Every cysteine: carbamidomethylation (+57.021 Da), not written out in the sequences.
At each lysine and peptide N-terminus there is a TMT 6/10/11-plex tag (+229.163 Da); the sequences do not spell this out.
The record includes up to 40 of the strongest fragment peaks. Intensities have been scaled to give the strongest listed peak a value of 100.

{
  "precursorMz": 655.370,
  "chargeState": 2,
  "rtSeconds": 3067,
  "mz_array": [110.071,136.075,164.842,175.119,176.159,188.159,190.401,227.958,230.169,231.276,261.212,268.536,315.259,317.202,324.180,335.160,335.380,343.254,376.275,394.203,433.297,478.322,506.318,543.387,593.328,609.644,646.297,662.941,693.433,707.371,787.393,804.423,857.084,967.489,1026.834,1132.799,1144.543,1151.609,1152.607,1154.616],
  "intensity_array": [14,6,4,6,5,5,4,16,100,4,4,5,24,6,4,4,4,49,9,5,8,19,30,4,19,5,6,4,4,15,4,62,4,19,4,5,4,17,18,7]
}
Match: LYPNCGK - 99%
Modified residues: only the fixed ones
Backbone bonds with an ion: 6 of 6
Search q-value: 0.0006
Fragment ions:
376.275 y(1) +K
433.297 y(2) +G
593.328 y(3) +C
707.371 y(4) +N
804.423 y(5) +P
967.489 y(6) +Y
343.254 b(1) +L
506.318 b(2) +Y
787.393 y(5)-17
394.203 y(5)-17(2+)
315.259 a(1)
478.322 a(2)
136.075 imm. Y
230.169 tag ion

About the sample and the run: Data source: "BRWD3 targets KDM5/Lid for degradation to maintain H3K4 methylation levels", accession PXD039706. The sample originates from Drosophila melanogaster. Sample conditions: material: embryos; time: 18-24 h after egg laying; extract: anti-HA immunoprecipitation; mixed conditions: BRWD3-HA IP and Oregon-R control IP, 3 replicates each. Proteins were proteolysed with trypsin. For these measurements the instrument was Orbitrap Fusion and fragmentation was done by HCD.